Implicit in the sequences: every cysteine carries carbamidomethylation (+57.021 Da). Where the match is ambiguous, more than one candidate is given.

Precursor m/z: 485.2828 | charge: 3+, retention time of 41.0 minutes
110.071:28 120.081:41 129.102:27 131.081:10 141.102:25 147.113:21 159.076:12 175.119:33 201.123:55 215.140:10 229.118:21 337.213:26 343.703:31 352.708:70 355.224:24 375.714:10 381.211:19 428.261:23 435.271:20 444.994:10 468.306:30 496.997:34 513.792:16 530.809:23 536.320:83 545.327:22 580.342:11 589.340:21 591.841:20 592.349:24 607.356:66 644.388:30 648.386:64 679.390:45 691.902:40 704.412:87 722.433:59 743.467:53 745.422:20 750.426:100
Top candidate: ASLRPPGAPATFLR
ID confidence: 99%
Theoretical neutral mass: 1452.8201 Da | Precursor mass error: +4.4 ppm | Share of listed intensity explained: 67% | From protein: Myocyte-specific enhancer factor 2B (MEF2B, Q02080) | Measured neutral mass: 1452.827 Da
Annotated peaks: 120.081 imm F | 131.081 a2 | 159.076 b2 | 175.119 y1 | 201.123 int(SL) | 343.703 y6-H2O 2+ | 352.708 y6 2+ | 375.714 b8 2+ | 428.261 b4 | 435.271 y3 | 513.792 y10 2+ | 536.320 y4 | 589.340 y5-H2O | 591.841 y11 2+ | 607.356 y5 | 648.386 y12 2+ | 679.390 b7 | 691.902 y13 2+ | 704.412 y6 | 722.433 a8 | 750.426 b8

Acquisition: In terms of species, the sample is from Homo sapiens. Fragmentation type: HCD.